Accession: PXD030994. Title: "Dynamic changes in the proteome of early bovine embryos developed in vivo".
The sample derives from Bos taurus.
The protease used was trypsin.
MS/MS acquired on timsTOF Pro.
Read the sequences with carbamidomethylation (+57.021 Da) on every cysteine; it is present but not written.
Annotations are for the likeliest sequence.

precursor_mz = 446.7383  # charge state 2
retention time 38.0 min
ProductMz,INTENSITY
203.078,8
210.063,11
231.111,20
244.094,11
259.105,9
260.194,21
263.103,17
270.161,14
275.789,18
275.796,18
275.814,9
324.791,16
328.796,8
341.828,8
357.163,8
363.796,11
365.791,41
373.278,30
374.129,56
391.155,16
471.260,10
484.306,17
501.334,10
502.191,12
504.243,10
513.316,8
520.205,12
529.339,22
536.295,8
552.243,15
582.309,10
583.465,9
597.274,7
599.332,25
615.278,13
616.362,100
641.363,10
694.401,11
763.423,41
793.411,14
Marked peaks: 616.362 (y5) | 374.129 (b3-H2O) | 763.423 (y6) | 373.278 (y3) | 599.332 (y5-NH3) | 260.194 (y2) | 484.306 (y4-NH3) | 391.155 (int. FDQ) | 615.278 (b5-H2O) | 520.205 (b4) | 502.191 (b4-H2O) | 501.334 (y4) | 504.243 (int. FDQI) | 259.105 (b2-H2O)
Candidates:
  EFDQIIK (almost certain, 98%)
Calculated mass: 891.4702 Da | Explained intensity: 52% | Cleavages seen: 5 of 6 | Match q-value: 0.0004